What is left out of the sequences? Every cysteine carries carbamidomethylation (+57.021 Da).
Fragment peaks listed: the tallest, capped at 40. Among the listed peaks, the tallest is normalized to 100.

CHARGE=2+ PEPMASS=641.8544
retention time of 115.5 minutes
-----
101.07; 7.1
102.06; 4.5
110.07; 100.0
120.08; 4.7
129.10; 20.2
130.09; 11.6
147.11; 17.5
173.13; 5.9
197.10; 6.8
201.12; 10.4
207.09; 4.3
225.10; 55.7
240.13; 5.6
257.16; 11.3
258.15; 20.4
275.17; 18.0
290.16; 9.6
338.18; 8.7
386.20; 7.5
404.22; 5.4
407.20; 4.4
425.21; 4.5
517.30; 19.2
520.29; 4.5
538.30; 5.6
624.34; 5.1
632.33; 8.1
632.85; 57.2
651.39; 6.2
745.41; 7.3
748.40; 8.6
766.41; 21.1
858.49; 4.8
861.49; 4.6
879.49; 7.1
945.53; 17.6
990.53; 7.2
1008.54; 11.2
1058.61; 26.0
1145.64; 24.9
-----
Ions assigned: y1 147.11 | y2 275.17 | y3 404.22 | y4 517.30 | y5 632.33 | y6 745.41 | y7 858.49 | y8 945.53 | y9 1058.61 | y10 1145.64 | b2 225.10 | b3 338.18 | b4 425.21 | b5 538.30 | b6 651.39 | b7 766.41 | b8 879.49 | b9 1008.54 | y1-H2O 129.10 | y1-NH3 130.09 | y2-H2O 257.16 | y2-NH3 258.15 | y3-H2O 386.20 | b2-H2O 207.09 | b4-H2O 407.20 | b5-H2O 520.29 | b7-H2O 748.40 | b8-H2O 861.49 | b9-H2O 990.53 | a2 197.10 | parent-H2O^2 632.85 | int. SL-CO 173.13 | int. SL 201.12 | imm(Q) 101.07 | imm(E) 102.06 | imm(H) 110.07
Possible peptides:
1. HSLSLLDLEQK (99%)
PTMs: none | Elemental formula: C56H95N15O19 | Calculated mass: 1281.6929 Da | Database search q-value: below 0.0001 | Protein match: Peroxisomal biogenesis factor 3 (Pex3, Q9QXY9)

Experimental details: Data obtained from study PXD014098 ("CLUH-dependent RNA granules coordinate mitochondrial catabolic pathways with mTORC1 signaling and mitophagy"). Origin (species): Mus musculus. The study asks how the mRNA-binding protein CLUH organises mitochondrial metabolism in liver cells in response to nutrients. Label-free proteomics compared primary hepatocytes from liver-specific Cluh knockout mice and wild-type littermates, under basal glucose-rich medium and after 2 h of HBSS starvation. Digestion of the proteins employed trypsin. Note that the data were acquired on Q Exactive with HCD fragmentation.